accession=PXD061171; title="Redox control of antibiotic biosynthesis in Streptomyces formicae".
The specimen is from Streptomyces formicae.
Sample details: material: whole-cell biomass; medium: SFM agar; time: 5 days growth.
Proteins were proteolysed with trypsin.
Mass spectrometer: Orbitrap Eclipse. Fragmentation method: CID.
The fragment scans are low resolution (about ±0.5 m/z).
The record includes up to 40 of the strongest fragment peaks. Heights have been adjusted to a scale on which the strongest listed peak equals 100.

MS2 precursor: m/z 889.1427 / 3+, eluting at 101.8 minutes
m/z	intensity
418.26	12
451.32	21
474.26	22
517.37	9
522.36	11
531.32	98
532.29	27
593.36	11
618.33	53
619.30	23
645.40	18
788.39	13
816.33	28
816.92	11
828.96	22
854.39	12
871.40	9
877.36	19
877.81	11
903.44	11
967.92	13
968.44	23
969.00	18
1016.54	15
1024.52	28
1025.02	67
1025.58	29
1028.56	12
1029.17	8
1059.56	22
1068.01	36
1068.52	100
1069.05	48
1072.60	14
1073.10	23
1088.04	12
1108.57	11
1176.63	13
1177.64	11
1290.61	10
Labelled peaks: 474.26 [y4]; 531.32 [y5]; 618.33 [y6]; 788.39 [y8]; 903.44 [y9]; 1016.54 [y10]; 418.26 [b1]; 517.37 [b2]; 645.40 [b3]; 1176.63 [b9]; 1025.02 [b17²⁺]; 1068.52 [b18²⁺]; 967.92 [b16²⁺ or y19²⁺]; 532.29 [y5+i]; 619.30 [y6+i]; 1177.64 [b9+i]
Shortlist: {"(+304.21)-IVQSSGNSVLC(+57.02)SLLDGLSGPTTR": "very strong"}
Molecular formula: C106[13C]7H194N30[15N]2O39S
Monoisotopic mass: 2664.4077 Da
Mass error: -0.5 ppm
Share of listed intensity explained: 53%
Bond coverage: 10 of 22
Precursor neutral mass: 2664.406 Da
Order not shown by the fragments: S4-V9, L10-L13, G16-L17, P20-R23